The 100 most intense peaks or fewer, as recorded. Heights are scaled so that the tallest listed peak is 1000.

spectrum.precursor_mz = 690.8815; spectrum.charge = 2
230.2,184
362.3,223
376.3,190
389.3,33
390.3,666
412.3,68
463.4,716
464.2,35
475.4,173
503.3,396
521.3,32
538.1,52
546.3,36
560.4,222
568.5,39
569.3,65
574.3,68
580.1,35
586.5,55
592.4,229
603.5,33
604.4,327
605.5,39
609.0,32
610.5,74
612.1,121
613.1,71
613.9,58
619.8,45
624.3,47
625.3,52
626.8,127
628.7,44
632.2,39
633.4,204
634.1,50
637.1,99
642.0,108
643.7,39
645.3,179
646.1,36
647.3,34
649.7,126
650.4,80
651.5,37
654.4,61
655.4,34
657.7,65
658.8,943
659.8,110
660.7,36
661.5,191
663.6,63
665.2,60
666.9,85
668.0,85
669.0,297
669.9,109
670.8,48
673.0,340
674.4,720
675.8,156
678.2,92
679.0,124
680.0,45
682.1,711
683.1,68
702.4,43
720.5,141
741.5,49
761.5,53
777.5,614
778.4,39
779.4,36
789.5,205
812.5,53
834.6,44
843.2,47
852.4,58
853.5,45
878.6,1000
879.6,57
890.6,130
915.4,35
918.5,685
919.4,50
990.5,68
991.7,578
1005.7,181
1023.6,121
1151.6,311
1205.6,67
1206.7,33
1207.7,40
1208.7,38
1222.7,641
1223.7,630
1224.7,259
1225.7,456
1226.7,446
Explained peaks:
y1 +K(+229.16): 376.3
y2 +S: 463.4
y3 +E: 592.4
y4 +Q: 720.5
y5 +G: 777.5
y5++: 389.3
y6 +T: 878.6
y7 +I: 991.7
b1 +(+229.16)-C(+57.02): 390.3
b2 +I: 503.3
b3 +T: 604.4
b4 +G: 661.5
b5 +Q: 789.5
b6 +E: 918.5
b7 +S: 1005.7
y3-H2O: 574.3
y4-H2O: 702.4
b3-H2O: 586.5
a1: 362.3
a2: 475.4
a4: 633.4
a5: 761.5
a6: 890.6
p-H2O++: 682.1
y2 isotope: 464.2
b3 isotope: 605.5
y5 isotope: 778.4
y6 isotope: 879.6
b6 isotope: 919.4
Potential peptides:
1. (+229.16)-C(+57.02)ITGQESK(+229.16) [99%]
Mods: a TMT 6/10/11-plex tag on the N-terminus, carbamidomethylation on C1 and a TMT 6/10/11-plex tag on K8 | Theoretical neutral mass: 1379.7484 Da | Explained intensity: 46% | Backbone bonds with an ion: 7 of 7 | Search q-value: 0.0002 | From protein: Biorientation of chromosomes in cell division protein 1-like 1 (BOD1L1, Q8NFC6) | Organism: Homo sapiens | Stretches of unproven order: none

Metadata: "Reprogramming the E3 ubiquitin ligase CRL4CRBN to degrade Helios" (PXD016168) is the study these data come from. Species: Homo sapiens. Sample details: run type: fraction series; strain: Jurkat; material: cells; health: T-cell acute lymphoblastic leukemia cell line; time: 4 hours; tmt channels: vehicle (DMSO) x3, ALV1 1 µM, ALV2 1 µM; fraction: 16. Digest: trypsin. Instrument: Orbitrap Fusion Lumos, CID. Fragments were measured at unit resolution, so match them within 0.5 m/z.